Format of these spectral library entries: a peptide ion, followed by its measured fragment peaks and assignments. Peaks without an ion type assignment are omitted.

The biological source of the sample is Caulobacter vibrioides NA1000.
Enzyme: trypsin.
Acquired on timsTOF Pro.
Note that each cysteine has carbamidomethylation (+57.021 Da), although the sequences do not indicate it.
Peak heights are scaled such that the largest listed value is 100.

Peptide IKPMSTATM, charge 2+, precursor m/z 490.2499
'242.185': 7 [b2]
'251.104': 42 [y2]
'298.123': 16 [internal PMS-18]
'304.129': 20 [y3-18]
'316.133': 47 [internal PMS]
'361.171': 19 [internal STAT]
'405.179': 15 [y4-18]
'417.179': 30 [internal PMST]
'488.217': 100 [internal PMSTA]
'492.213': 22 [y5-18]
'589.263': 59 [internal PMSTAT]
'623.246': 10 [y6-18]
'640.344': 10 [b6-18]
'641.264': 9 [y6]
'658.356': 27 [b6]
'701.404': 9 [a7]
'711.375': 23 [b7-18]
'712.365': 17 [b7-17]
'720.300': 97 [y7-18]
'729.395': 65 [b7]
'738.317': 72 [y7]
'802.449': 10 [a8]
'812.430': 25 [b8-18]
'830.442': 38 [b8]
'849.375': 7 [y8-17]
'866.413': 35 [y8]
Estimated confidence: very high, 99%

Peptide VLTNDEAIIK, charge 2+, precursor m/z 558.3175
'213.158': 10 [b2]
'260.196': 9 [y2]
'316.113': 4 [internal DEA]
'331.123': 6 [internal TND]
'373.278': 9 [y3]
'401.715': 4 [y7(2+)]
'444.315': 8 [y4]
'460.166': 5 [internal TNDE]
'499.783': 12 [y9-18(2+)]
'500.268': 3 [y9-17(2+)]
'549.313': 18 [precursor-18(2+)]
'573.361': 19 [y5]
'654.311': 4 [b6-18]
'688.384': 19 [y6]
'785.402': 8 [y7-17]
'802.432': 13 [y7]
'838.430': 5 [b8-18]
'885.460': 9 [y8-18]
'886.452': 6 [y8-17]
'903.474': 100 [y8]
'1016.565': 26 [y9]
Estimated confidence: very high, 99%

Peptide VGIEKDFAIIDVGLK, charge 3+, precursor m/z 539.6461
'381.210': 16 [b4-18]
'416.283': 51 [y4]
'527.320': 15 [b5]
'531.315': 58 [y5]
'601.353': 22 [y11-17(2+)]
'609.860': 11 [y11(2+)]
'624.333': 13 [b6-18]
'644.404': 53 [y6]
'757.481': 40 [y7]
'860.448': 55 [b8]
'1517.850': 100 [y14]
Estimated confidence: very high, 99%

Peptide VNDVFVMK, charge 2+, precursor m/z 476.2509
'261.128': 6 [y2-17]
'278.151': 52 [y2]
'301.147': 5 [a3]
'329.145': 34 [b3]
'346.211': 6 [internal VFV]
'362.172': 15 [internal DVF]
'377.220': 23 [y3]
'428.212': 8 [b4]
'524.291': 56 [y4]
'575.282': 26 [b5]
'623.354': 30 [y5]
'738.382': 55 [y6]
'835.405': 25 [y7-17]
'852.425': 100 [y7]
Estimated confidence: very high, 99%

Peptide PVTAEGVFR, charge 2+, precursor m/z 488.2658
'298.175': 2 [b3]
'305.160': 5 [y2-17]
'351.206': 1 [b4-18]
'404.230': 1 [y3-17]
'461.247': 2 [y4-17]
'478.276': 19 [y4]
'498.256': 3 [b5]
'537.265': 1 [b6-18]
'607.318': 23 [y5]
'678.357': 28 [y6]
'779.403': 100 [y7]
'783.405': 1 [b8-18]
'860.452': 9 [y8-18]
'878.471': 41 [y8]
'975.525': 17 [precursor]
Estimated confidence: very high, 99%